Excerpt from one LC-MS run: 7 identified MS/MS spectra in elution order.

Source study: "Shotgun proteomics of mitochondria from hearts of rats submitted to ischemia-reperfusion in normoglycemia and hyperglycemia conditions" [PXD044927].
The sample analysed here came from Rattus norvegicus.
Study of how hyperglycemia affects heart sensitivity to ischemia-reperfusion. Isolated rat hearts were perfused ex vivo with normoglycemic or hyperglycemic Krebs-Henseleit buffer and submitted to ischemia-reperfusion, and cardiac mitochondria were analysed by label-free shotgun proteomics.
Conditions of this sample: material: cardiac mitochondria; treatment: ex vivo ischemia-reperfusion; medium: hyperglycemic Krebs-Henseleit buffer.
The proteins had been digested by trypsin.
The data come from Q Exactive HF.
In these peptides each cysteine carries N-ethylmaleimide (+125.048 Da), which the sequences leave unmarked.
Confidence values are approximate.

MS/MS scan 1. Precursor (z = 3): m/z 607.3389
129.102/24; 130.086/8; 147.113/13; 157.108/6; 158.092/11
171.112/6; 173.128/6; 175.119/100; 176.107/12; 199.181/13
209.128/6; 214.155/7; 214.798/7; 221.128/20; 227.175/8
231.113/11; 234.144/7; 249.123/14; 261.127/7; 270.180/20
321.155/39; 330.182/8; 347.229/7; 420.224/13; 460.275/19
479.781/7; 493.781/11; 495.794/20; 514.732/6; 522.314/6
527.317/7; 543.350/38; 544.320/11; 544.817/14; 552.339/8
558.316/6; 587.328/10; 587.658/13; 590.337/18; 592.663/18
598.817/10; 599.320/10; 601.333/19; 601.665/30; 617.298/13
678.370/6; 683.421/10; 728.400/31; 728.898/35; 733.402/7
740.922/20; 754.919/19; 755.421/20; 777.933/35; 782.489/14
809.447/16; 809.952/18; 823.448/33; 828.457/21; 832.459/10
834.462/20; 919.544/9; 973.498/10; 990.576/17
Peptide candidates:
* FTVTQRPRPGSAPLHR, high
Calculated monoisotopic mass: 1818.9965 Da
From protein: Heparan sulfate proteoglycan 2 (Hspg2, F1LTJ5)
Taxon: Rattus norvegicus
Measured neutral mass: 1818.995 Da
Marked peaks:
- y(1)-H2O, 157.108
- y(1)-NH3, 158.092
- y(1), 175.119
- a(2), 221.128
- b(2)-H2O, 231.113
- b(2), 249.123
- b(3)-H2O, 330.182
- b(8)++, 493.781
- y(4), 522.314
- y(10)++, 544.320
- y(10)++ 13C, 544.817
- y(15)+++, 558.316
- precursor-H2O+++, 601.333
- precursor-NH3+++, 601.665
- y(13)-NH3++, 728.400
- y(13)-NH3++ 13C, 728.898
- b(6), 733.402
- b(14)++, 754.919
- b(14)++ 13C, 755.421
- y(14)-NH3++, 777.933
- b(15)++, 823.448
- y(15)-NH3++, 828.457
- y(8), 834.462
- y(9), 990.576

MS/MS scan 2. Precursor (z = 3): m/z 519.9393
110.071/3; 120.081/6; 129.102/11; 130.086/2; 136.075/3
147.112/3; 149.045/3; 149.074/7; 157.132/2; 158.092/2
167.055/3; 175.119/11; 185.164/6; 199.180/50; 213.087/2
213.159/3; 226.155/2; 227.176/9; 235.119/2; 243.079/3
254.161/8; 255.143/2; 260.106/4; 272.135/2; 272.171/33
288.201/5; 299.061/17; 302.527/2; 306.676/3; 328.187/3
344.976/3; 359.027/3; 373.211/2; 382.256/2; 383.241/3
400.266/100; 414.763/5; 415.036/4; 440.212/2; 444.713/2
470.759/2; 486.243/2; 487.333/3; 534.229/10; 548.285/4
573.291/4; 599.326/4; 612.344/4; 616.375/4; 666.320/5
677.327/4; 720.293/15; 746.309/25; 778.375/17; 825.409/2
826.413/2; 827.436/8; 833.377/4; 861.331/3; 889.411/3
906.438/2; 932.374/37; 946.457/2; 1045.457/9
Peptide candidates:
* LIADFRDDPDPRK, high
Calculated monoisotopic mass: 1556.7947 Da
From protein: Aspartate aminotransferase, cytoplasmic (Got1, P13221)
Taxon: Rattus norvegicus
Measured neutral mass: 1556.796 Da
Marked peaks:
- immonium F, 120.081
- y(1)-H2O, 129.102
- y(1)-NH3, 130.086
- y(1), 147.112
- a(2), 199.180
- b(2), 227.176
- y(5)++, 306.676
- y(3)-H2O, 382.256
- y(3)-NH3, 383.241
- y(3), 400.266
- internal DFRD, 534.229
- y(9)++, 573.291
- y(5), 612.344
- y(11)++, 666.320
- b(8), 946.457

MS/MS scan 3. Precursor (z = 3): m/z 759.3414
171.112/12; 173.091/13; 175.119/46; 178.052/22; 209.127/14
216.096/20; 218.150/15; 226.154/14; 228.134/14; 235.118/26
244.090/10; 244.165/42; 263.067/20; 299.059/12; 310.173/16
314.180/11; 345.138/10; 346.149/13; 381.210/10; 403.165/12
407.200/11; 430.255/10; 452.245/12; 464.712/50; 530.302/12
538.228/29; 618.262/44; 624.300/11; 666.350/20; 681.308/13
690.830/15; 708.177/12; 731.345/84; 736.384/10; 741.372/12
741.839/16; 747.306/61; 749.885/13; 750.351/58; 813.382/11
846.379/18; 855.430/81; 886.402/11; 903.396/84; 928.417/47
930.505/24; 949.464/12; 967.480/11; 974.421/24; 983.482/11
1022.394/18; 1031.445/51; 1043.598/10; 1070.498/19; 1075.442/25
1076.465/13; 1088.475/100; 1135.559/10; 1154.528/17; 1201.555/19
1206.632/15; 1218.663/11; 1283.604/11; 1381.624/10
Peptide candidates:
* TAIHTAAM[+15.9949]DM[+15.9949]LGGAGVESQCR, very high
Calculated monoisotopic mass: 2275.0031 Da
Measured neutral mass: 2275.002 Da
Marked peaks:
- internal LG, 171.112
- b(2), 173.091
- y(1), 175.119
- internal SQ, 216.096
- internal LGG, 228.134
- internal M[+15.9949]D, 263.067
- internal ESQ, 345.138
- b(8)++, 407.200
- b(9)++, 464.712
- b(10)++, 538.228
- y(4), 618.262
- b(7), 666.350
- y(5), 747.306
- b(8), 813.382
- y(6), 846.379
- y(7), 903.396
- b(9), 928.417
- y(8), 974.421
- y(9), 1031.445
- b(10), 1075.442
- y(10), 1088.475
- y(11), 1201.555

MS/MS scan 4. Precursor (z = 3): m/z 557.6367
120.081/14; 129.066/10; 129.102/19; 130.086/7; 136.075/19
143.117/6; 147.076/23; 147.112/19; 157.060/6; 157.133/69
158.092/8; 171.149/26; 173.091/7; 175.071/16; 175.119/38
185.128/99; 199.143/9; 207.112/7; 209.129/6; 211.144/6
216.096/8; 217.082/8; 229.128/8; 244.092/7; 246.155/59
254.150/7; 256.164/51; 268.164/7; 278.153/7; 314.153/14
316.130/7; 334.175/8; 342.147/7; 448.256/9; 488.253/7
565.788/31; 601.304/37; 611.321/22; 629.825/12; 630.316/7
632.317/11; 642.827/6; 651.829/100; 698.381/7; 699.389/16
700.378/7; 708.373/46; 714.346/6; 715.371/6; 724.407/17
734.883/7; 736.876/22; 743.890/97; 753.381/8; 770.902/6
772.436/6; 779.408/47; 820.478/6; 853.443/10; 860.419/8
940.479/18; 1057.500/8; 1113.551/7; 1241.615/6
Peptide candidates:
* LAALTAGGRVEWAEAR, very high
Calculated monoisotopic mass: 1669.8900 Da
From protein: Carnitine O-palmitoyltransferase 1, muscle isoform (Cpt1b, Q63704)
Taxon: Rattus norvegicus
Measured neutral mass: 1669.888 Da
Marked peaks:
- internal AG, 129.066
- a(2), 157.133
- y(1)-NH3, 158.092
- internal TA, 173.091
- y(1), 175.119
- b(2), 185.128
- y(2)-NH3, 229.128
- y(2), 246.155
- b(3), 256.164
- internal EW, 316.130
- y(10)++, 565.788
- y(11)++, 601.304
- y(5), 632.317
- y(12)-H2O++, 642.827
- y(12)++, 651.829
- y(13)++, 708.373
- y(14)-H2O++, 734.883
- y(14)++, 743.890
- y(15)-NH3++, 770.902
- y(15)++, 779.408
- y(7), 860.419
- y(10)-NH3, 1113.551

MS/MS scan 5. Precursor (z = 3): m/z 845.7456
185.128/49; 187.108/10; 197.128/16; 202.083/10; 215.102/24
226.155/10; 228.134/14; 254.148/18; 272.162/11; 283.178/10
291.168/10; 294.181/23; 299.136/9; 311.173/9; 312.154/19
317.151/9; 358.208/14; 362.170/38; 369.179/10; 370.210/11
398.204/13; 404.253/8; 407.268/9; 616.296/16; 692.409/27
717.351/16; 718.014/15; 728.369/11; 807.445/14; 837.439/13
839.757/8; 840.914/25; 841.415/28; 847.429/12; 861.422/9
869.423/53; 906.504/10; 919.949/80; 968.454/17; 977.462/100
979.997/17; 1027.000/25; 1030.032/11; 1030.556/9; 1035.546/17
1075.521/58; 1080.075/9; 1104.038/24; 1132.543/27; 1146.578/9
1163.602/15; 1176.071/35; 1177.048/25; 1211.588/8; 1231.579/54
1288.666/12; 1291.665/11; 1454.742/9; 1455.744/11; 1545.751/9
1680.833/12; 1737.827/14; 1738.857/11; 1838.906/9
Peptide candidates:
* LASGGPVDTGPEYQQEVDRELFK, high
Calculated monoisotopic mass: 2534.2289 Da
From protein: ATP synthase peripheral stalk subunit F6, mitochondrial (Atp5pf, P21571)
Taxon: Rattus norvegicus
Measured neutral mass: 2534.215 Da
Marked peaks:
- b(2), 185.128
- internal VD-CO, 187.108
- internal PV, 197.128
- internal SGG, 202.083
- internal VD, 215.102
- b(3)-H2O, 254.148
- b(3), 272.162
- y(2), 294.181
- internal SGGP, 299.136
- b(4)-H2O, 311.173
- internal PVD, 312.154
- internal GPVD, 369.179
- y(3), 407.268
- y(5), 692.409
- y(6), 807.445
- precursor-H2O+++, 839.757
- y(13)++, 840.914
- y(13)++ 13C, 841.415
- y(14)++, 869.423
- y(7), 906.504
- y(15)++, 919.949
- y(16)-H2O++, 968.454
- y(16)++, 977.462
- y(17)++, 1027.000
- y(8), 1035.546
- y(18)++, 1075.521
- y(19)++, 1104.038
- y(20)++, 1132.543
- y(9)-NH3, 1146.578
- y(9), 1163.602
- y(21)++, 1176.071
- y(22)++, 1211.588
- y(10), 1291.665
- y(11), 1454.742
- y(11) 13C, 1455.744
- y(13), 1680.833
- y(14), 1737.827
- y(15), 1838.906

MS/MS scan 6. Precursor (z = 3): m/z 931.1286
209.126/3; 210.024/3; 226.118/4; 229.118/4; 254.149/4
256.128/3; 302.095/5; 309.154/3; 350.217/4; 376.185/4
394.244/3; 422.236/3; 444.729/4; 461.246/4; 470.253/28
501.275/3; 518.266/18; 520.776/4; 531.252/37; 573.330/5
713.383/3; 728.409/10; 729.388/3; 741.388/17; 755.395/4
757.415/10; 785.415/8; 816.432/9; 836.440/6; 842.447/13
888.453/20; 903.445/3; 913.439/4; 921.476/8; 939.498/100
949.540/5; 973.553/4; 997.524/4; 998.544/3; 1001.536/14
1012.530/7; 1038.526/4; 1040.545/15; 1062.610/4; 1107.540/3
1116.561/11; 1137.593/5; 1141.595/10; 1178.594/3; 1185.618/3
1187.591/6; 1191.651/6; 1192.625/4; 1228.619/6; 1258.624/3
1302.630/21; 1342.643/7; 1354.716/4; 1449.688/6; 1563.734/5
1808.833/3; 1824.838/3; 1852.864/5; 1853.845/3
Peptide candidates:
* RTGTDPIFIDADFNSTTPGGPIGGQTR, very high
Calculated monoisotopic mass: 2790.3573 Da
Measured neutral mass: 2790.364 Da
Marked peaks:
- internal ID, 229.118
- internal TPG, 256.128
- internal DAD, 302.095
- internal PGGP, 309.154
- internal FID, 376.185
- internal PGGPI, 422.236
- b(8)++, 444.729
- y(4), 461.246
- y(10)++, 470.253
- b(9)++, 501.275
- y(5), 518.266
- y(11)++, 520.776
- b(5), 531.252
- y(7), 728.409
- b(7), 741.388
- y(8), 785.415
- y(9), 842.447
- b(8), 888.453
- y(10)-H2O, 921.476
- y(10), 939.498
- b(9), 1001.536
- y(11), 1040.545
- b(10), 1116.561
- y(12), 1141.595
- b(11), 1187.591
- y(13), 1228.619
- b(12), 1302.630
- b(13), 1449.688
- b(14), 1563.734
- b(17), 1852.864

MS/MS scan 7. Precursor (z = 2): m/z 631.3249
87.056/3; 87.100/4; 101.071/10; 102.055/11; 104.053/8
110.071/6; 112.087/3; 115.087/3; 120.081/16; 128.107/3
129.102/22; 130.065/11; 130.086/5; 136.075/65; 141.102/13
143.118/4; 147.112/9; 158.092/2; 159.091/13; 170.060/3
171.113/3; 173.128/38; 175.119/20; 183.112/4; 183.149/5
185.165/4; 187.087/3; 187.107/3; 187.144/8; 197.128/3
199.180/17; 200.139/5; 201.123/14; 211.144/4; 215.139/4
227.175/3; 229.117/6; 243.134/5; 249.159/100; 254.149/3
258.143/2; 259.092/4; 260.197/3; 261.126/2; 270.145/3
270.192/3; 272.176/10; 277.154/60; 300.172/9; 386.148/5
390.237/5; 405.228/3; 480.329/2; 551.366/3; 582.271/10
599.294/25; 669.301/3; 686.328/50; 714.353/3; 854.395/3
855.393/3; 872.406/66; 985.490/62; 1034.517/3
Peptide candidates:
* YIIWSPVCR, very high
Calculated monoisotopic mass: 1260.6325 Da
From protein: Glutathione peroxidase 1 (Gpx1, P04041)
Taxon: Rattus norvegicus
Measured neutral mass: 1260.635 Da
Marked peaks:
- immonium R-NH3, 112.087
- immonium Y, 136.075
- y(1)-NH3, 158.092
- immonium W, 159.091
- y(1), 175.119
- internal PV, 197.128
- internal II-CO, 199.180
- internal II, 227.175
- a(2), 249.159
- internal IW-CO, 272.176
- b(2), 277.154
- internal IW, 300.172
- y(2)-NH3, 386.148
- b(3), 390.237
- y(4)-NH3, 582.271
- y(4), 599.294
- y(5)-NH3, 669.301
- y(5), 686.328
- y(6)-H2O, 854.395
- y(6)-H2O 13C, 855.393
- y(6), 872.406
- y(7), 985.490